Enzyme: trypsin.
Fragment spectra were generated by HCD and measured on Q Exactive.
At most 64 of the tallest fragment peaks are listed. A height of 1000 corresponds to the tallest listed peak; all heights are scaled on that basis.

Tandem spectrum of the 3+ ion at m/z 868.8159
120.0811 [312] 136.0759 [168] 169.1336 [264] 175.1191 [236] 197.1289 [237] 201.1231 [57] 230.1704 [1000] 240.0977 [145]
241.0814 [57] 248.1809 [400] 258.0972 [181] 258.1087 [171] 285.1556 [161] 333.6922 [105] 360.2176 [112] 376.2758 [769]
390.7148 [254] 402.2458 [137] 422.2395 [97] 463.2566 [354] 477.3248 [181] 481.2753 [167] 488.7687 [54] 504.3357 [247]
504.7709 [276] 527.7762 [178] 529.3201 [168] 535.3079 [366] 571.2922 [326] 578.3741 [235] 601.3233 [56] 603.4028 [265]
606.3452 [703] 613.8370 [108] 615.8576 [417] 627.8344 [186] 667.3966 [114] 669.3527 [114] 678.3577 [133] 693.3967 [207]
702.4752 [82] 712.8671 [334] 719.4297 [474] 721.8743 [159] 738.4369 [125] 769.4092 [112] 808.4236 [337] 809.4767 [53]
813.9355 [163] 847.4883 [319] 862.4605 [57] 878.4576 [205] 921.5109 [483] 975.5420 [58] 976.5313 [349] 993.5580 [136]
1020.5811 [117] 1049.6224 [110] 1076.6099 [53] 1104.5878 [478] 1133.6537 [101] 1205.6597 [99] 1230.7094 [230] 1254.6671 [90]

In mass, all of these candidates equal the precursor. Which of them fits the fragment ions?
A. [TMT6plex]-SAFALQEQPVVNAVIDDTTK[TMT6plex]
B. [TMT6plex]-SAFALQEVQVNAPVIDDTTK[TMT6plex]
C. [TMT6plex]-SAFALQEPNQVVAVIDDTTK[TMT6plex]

A: [TMT6plex]-SAFALQEQPVVNAVIDDTTK[TMT6plex].

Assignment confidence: 0.99
Peak identities:
imm. F 120.0811
cleaved tag 230.1704
internal VNA 285.1556
y1+ 376.2758
y2+ 477.3248
internal PVVNA 481.2753
b3+ 535.3079
y3+ 578.3741
b4+ 606.3452
y4+ 693.3967
b5+ 719.4297
y5+ 808.4236
b6+ 847.4883
y6+ 921.5109
b7+ 976.5313
y7+ 1020.5811
b8+ 1104.5878
y9+ 1205.6597